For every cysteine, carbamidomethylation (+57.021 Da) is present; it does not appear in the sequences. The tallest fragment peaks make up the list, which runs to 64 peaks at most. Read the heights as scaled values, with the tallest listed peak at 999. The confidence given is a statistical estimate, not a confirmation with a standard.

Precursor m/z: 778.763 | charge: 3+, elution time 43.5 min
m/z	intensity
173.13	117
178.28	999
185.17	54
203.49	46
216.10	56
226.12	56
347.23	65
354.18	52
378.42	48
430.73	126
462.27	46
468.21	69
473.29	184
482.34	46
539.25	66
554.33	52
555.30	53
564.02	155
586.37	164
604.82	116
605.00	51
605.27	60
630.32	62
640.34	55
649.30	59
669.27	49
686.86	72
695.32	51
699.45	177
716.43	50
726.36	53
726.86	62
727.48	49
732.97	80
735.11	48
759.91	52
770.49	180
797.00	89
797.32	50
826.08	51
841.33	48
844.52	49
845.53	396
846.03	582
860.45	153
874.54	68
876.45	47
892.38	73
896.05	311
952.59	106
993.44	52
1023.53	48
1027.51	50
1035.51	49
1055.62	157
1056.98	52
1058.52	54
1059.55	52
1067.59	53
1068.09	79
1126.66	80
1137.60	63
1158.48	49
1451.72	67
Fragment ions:
473.29 y5
586.37 y6 +I
699.45 y7 +I
770.49 y8 +A
1055.62 y11 +GDI
1126.66 y12 +A
1067.59 y22++
630.32 b6
1137.60 b11
604.82 b12++ +A
640.34 b13++ +A
1451.72 b15 +GD
726.36 b15++
173.13 a2
726.86 b15++ M+1
1068.09 y22++ M+1
Peptide: TVEGSRPAPIEAAGDIAIIGLAGR
Chance of being right: 90%
Modifications: none
Calculated mass: 2333.2703 Da
Matched intensity: 25%

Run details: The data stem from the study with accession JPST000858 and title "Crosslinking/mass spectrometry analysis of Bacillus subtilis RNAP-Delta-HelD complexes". Crosslinking mass spectrometry was used to probe how binding of the delta subunit and HelD reshapes Bacillus subtilis RNA polymerase. RNAP purified from a helD/rpoE deletion strain was assembled alone, with delta, with HelD, or with both. Each complex was crosslinked with sulfo-SDA and analysed unfractionated and as size-exclusion fractions enriched for crosslinked peptides. The sample: organism: Bacillus subtilis; material: purified RNA polymerase complex; genotype: RNAP from helD and rpoE (delta) deletion strain; treatment: delta added; extract: SEC-enriched crosslinked peptides; fraction: SEC fraction 6. The protein sample was treated with trypsin for digestion. These spectra were measured on Orbitrap Fusion Lumos.